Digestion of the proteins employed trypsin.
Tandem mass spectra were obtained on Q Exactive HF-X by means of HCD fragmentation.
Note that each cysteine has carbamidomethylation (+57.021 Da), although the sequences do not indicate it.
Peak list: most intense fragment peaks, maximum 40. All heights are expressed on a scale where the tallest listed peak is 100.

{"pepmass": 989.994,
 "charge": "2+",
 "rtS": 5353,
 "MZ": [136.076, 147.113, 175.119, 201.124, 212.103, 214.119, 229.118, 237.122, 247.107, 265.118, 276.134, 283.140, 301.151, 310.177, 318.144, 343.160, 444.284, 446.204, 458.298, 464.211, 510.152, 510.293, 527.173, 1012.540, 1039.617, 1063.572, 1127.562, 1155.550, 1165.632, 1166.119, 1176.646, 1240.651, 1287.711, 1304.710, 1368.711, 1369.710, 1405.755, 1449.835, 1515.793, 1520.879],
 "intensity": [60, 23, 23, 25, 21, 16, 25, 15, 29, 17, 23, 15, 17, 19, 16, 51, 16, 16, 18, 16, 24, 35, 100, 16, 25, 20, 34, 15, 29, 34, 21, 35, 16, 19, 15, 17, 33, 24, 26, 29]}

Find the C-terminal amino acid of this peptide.
K, lysine.

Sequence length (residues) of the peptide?
Length: 17 residues.

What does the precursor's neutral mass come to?
Evaluating 2 × (m/z − 1.00728) gives 1977.973 Da.

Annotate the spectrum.
136.08: immonium Y | 147.11: y(1) | 237.12: a(2) | 247.11: b(2)-H2O | 265.12: b(2) | 276.13: int. GAF | 301.15: int. TAGA | 310.18: y(2) | 318.14: b(3)-H2O | 446.20: b(5)-H2O | 464.21: b(5) | 510.29: y(4) | 1012.54: y(8) | 1063.57: y(9)-CH4SO | 1127.56: y(9) | 1176.65: y(10)-CH4SO | 1240.65: y(10) | 1304.71: y(11)-CH4SO | 1368.71: y(11) | 1369.71: y(11) M+1

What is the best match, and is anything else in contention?
1. YTAGAFQLDLM[+15.9949]EISLYK (0.99)

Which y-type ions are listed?
y1, y2, y4, y8, y9, y10 and y11.

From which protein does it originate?
NADH:ubiquinone oxidoreductase complex I (Esi_0013_0187, D8LEE1), residues 394 to 410.